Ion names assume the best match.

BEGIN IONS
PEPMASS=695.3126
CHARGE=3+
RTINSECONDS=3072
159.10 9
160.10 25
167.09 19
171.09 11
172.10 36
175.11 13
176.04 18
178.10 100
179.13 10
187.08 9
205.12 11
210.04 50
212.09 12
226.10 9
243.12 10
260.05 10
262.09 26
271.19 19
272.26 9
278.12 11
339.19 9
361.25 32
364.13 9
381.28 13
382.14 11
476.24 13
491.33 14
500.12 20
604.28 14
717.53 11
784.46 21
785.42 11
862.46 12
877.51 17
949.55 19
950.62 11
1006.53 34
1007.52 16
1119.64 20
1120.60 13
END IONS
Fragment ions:
* 175.11 = y1
* 262.09 = y2
* 491.33 = y5
* 862.46 = y9
* 949.55 = y10
* 381.28 = b2
* 784.46 = b6
* 167.09 = a1
* 1006.53 = a8
* 159.10 = Imm-W
* 785.42 = b6 iso1
* 950.62 = y10 iso1
Best candidate: (cam)-HWFQAGYSTSGANEAGTSR
Confidence: outside chance
Next best: H(cam)WFQAGYSTSGANEAGTSR (outside chance)
Measured neutral mass: 2082.916 Da

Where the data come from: Digestion was done with trypsin. MS/MS fragmentation: HCD. Expect fragment mass errors of up to 0.5 m/z.